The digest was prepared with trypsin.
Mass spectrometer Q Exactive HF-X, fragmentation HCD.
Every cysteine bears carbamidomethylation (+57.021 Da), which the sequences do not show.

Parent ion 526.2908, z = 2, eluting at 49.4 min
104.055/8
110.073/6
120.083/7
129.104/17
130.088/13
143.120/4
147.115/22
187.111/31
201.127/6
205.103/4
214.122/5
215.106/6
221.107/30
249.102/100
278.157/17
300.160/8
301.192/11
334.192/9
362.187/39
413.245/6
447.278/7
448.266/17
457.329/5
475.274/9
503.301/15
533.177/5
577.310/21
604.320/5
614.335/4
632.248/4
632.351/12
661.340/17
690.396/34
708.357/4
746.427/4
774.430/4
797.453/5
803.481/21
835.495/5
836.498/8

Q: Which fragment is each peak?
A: y1+ = 147.115, y2+ = 278.157, y4+ = 448.266, y5+ = 577.310, y6+ = 690.396, y7+ = 803.481, b2+ = 249.102, b3+ = 362.187, b4+ = 475.274, b5+ = 604.320, b6+ = 661.340, b7+ = 774.430, y1-H2O+ = 129.104, y1-NH3+ = 130.088, a2+ = 221.107, a3+ = 334.192, a4+ = 447.278, a7+ = 746.427, internal IEG = 300.160, internal IIEG = 413.245, M immonium = 104.055, H immonium = 110.073

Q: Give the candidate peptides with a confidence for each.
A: [Gln->pyro-Glu]-QHIIEGLMK, probability 99%

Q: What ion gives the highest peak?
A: At m/z 249.102: b2+, corresponding to the first 2 residues (QH), charge 1+.